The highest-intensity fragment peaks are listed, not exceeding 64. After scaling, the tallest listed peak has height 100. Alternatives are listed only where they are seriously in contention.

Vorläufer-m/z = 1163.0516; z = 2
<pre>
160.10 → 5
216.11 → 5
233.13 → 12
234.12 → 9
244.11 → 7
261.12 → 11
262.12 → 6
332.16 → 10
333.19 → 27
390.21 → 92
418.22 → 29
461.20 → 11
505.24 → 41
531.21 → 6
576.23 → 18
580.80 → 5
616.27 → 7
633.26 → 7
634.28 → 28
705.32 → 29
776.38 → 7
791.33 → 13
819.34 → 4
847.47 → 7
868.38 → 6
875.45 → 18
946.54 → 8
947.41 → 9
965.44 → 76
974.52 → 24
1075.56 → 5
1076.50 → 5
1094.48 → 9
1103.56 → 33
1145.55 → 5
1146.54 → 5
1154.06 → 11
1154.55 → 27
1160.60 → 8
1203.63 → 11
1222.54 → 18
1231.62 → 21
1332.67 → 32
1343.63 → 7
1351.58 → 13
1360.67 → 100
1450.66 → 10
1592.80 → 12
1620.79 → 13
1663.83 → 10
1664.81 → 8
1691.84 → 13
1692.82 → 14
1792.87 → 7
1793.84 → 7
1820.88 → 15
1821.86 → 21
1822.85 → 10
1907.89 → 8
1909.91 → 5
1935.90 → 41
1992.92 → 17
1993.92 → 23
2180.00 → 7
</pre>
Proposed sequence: NFRPNFVVEGAEPYAEDGWK
Confidence: confident
Lower-ranked matches: -
Elemental formula: C107H149N27O32; Theoretical neutral mass: 2324.0862 Da; Error: +1.1 ppm; Share of listed intensity explained: 86%; Bond coverage: 15 of 19; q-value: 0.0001; From protein: MOSC domain-containing protein (692954, A0A8R2RB64); Protein positions: 235-254; Taxon: Bombyx mori; Neutral mass: 2324.089 Da; Residues the ladder does not order: N1-F2, P4-F6, W19-K20
Peaks accounted for:
333.19: y2
390.21: y3
505.24: y4
634.28: y5
705.32: y6
868.38: y7
965.44: y8
1094.48: y9
1222.54: y11
1351.58: y12
1450.66: y13
1907.89: y17
262.12: b2
418.22: b3
776.38: b6
875.45: b7
974.52: b8
1103.56: b9
1160.60: b10
580.80: b10^2
1231.62: b11
1360.67: b12
1620.79: b14
1691.84: b15
1820.88: b16
1935.90: b17
1992.92: b18
616.27: y5-H2O
244.11: b2-H2O
1343.63: b12-NH3
234.12: a2
1203.63: a11
1332.67: a12
1592.80: a14
1663.83: a15
1792.87: a16
1154.06: parent-H2O^2
1154.55: parent-NH3^2
233.13: PY-CO internal
261.12: PY internal
332.16: PYA internal
461.20: AEPY internal
576.23: PYAED internal
633.26: PYAEDG internal
1993.92: b18+i

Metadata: Sample organism: Bombyx mori. Digestion enzyme: trypsin. The fragmentation method was HCD, and the measurements were made on Orbitrap Exploris 480.